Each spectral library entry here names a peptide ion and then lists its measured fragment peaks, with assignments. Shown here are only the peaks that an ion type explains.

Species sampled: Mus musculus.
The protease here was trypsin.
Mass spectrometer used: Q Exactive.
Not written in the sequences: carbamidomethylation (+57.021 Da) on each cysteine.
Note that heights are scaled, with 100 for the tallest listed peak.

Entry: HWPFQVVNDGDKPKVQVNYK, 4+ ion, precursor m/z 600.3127
101.072 17 imm. Q
110.071 32 imm. H
120.081 49 imm. F
129.102 87 y1-H2O+
130.086 10 y1-NH3+
136.076 40 imm. Y
147.076 6 y2-NH3++
147.112 11 y1+
226.154 6 int KP
296.150 11 a2+
310.175 6 y2+
324.145 25 b2+
424.220 5 y3+
535.287 5 y14+++
540.271 9 a4+
552.335 5 y9++
568.265 18 b4+
695.868 8 y12++
696.321 54 b5+
754.403 5 y19+++
795.394 28 b6+
843.454 8 y15-NH3++
975.560 13 y8+
1275.719 20 y11+
1504.772 100 y13+
1586.813 10 y14-NH3+
1603.842 58 y14+
1702.895 14 y15+
2075.069 19 y18+
Confidence in the match: 0.99